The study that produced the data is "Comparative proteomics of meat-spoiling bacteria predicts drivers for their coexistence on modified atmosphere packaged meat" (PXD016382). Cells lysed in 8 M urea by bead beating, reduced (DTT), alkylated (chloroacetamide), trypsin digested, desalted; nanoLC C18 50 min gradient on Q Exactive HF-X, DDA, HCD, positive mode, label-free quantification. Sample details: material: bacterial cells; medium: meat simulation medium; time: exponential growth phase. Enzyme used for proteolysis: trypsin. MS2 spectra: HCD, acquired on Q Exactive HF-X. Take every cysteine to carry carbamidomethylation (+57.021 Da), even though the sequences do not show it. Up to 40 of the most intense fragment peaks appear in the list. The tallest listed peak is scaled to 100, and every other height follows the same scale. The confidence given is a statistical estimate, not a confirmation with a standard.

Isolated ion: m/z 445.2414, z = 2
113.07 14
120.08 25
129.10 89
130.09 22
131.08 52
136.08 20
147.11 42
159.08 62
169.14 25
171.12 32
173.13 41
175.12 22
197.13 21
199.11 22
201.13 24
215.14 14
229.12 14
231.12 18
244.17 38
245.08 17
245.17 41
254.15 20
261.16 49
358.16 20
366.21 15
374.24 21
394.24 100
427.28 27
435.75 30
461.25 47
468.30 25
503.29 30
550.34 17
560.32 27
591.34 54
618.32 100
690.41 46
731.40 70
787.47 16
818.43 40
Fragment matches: 147.11 = y1, 261.16 = y2, 374.24 = y3, 503.29 = y4, 618.32 = y5, 731.40 = y6, 366.21 = y6(2+), 818.43 = y7, 159.08 = b2, 129.10 = y1-18, 130.09 = y1-17, 254.15 = b3-18, 131.08 = a2, 244.17 = a3, 358.16 = int LDE
Sequences that fit:
1. ASLDEINK (0.99)
Molecular formula: C37H64N10O15
Calculated mass: 888.4553 Da
Intensity explained: 47%
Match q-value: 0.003
Observed mass: 888.468 Da